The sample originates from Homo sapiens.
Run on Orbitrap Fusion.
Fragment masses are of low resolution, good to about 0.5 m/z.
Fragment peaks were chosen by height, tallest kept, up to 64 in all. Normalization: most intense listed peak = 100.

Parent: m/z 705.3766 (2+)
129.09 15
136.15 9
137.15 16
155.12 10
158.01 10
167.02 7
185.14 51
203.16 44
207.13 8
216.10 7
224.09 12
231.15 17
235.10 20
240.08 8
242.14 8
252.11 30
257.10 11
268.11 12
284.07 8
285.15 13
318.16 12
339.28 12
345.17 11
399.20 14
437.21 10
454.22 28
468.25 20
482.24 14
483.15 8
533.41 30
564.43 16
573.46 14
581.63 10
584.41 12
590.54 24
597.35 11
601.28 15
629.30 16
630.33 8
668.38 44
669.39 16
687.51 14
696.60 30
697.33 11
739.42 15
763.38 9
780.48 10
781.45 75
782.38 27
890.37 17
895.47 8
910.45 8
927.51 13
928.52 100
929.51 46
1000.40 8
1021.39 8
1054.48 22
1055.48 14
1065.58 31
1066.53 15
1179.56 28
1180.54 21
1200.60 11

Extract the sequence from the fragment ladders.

At charge 2+, a precursor m/z of 705.3766 gives a neutral mass of 1408.739 Da.

y series from the C-terminal end, starting value H2O + H+ (19.018):
y? 185.14: +166.12 = a gap that this step does not resolve
y? 468.25: +283.11 = a gap that fits P + W (order open)
y? 597.35: +129.10 = E
y? 668.38: +71.03 = A
y? 781.45: +113.07 = L/I
y? 928.52: +147.07 = F
y? 1065.58: +137.06 = H
y? 1179.56: +113.98 = N
What remains between the final y ion and the whole peptide (MH+)? 230.19 = a gap that fits D + D, or E + T, or M + V (order open)

b ions: N-terminus first, starting mass one proton (1.007):
b2 231.15: +230.14 = a gap that fits D + D, or E + T, or M + V (order open)
b3 345.17: +114.02 = N
b4 482.24: +137.07 = H
b5 629.30: +147.06 = F

These steps get as far as [230.14]NHFLAE[283.11][166.12], leaving the gaps open. L stands for leucine or isoleucine, which have the same mass.

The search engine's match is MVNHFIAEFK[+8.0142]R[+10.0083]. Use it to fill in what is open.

MV weighs 230.109, for the gap of 230.14.
FK[+8.0142] weighs 283.178, for the gap of 283.11.
R[+10.0083] weighs 166.109, for the gap of 166.12.
Whole peptide: calculated 1408.740 Da, measured 1408.739.

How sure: secure, 99%
Marked peaks:
y1	185.14
y3	468.25
y4	597.35
y5	668.38
y6	781.45
y7	928.52
y8	1065.58
y8++	533.41
y9	1179.56
y9++	590.54
b2	231.15
b3	345.17
b4	482.24
b5	629.30
y1-H2O	167.02
a2	203.16
a4	454.22
a5	601.28
parent-H2O++	696.60
b5 13C	630.33
y5 13C	669.39
y6 13C	782.38
y7 13C	929.51
y8 13C	1066.53
y9 13C	1180.54